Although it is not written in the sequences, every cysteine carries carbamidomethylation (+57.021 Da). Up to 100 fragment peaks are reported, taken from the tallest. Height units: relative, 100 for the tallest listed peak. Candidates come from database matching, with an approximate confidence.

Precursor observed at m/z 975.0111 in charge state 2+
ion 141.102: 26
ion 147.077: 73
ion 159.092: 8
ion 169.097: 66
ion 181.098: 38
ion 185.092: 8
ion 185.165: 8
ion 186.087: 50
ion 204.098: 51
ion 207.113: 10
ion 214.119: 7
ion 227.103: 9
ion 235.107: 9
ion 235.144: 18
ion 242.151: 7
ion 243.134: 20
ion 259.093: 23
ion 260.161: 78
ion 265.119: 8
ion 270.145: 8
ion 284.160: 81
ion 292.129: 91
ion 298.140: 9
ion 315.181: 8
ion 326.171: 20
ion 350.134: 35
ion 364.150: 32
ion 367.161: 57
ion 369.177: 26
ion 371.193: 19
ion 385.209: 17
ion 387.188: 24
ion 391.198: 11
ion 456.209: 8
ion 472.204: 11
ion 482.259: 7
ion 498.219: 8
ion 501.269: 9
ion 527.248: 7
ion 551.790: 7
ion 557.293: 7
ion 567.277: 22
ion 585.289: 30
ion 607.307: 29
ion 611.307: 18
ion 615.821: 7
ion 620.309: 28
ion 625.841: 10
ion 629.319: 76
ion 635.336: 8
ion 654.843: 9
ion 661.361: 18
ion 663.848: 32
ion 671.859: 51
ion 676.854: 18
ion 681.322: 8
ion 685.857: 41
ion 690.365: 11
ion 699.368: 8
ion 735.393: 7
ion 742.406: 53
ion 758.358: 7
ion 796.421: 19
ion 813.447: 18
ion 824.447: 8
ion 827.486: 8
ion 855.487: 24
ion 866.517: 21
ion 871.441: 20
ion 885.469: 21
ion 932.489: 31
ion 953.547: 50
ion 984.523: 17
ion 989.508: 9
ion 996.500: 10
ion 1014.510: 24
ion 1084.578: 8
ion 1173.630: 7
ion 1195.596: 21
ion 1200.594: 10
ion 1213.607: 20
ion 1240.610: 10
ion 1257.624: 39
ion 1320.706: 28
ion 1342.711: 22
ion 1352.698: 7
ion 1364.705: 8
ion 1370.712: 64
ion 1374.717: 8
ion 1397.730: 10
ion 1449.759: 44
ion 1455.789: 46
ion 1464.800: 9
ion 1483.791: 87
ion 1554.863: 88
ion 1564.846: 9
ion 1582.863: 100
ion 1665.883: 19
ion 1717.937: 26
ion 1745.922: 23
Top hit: IGDTIEFRGPNGLLVYQG
Probability correct: 0.99
Modifications: none; Elemental formula: C88H137N23O27; Calculated monoisotopic mass: 1948.0054 Da; Explained intensity: 46%; Cleavages seen: 12 of 17; From protein: NADH-cytochrome b5 reductase 3 (Cyb5r3, Q9DCN2); Protein positions: 136-153
Annotation:
- 186.087: y2-18
- 204.098: y2
- 350.134: y3-17
- 367.161: y3
- 369.177: b4-18
- 387.188: b4
- 391.198: internal-VYQ
- 482.259: b5-18
- 611.307: b6-18
- 620.309: b12-18(2+)
- 629.319: b6
- 676.854: b13-18(2+)
- 685.857: b13(2+)
- 742.406: b14(2+)
- 932.489: b8
- 989.508: b9
- 1173.630: y11
- 1200.594: b11
- 1240.610: b12-17
- 1257.624: b12
- 1320.706: y12
- 1342.711: a13
- 1352.698: b13-18
- 1370.712: b13
- 1449.759: y13
- 1455.789: a14
- 1483.791: b14
- 1554.863: a15
- 1564.846: b15-18
- 1582.863: b15
- 1717.937: a16
- 1745.922: b16

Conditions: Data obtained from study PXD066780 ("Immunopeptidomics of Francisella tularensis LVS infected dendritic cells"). Note that the peptides were measured with no protease digestion. Source instrument: Q Exactive.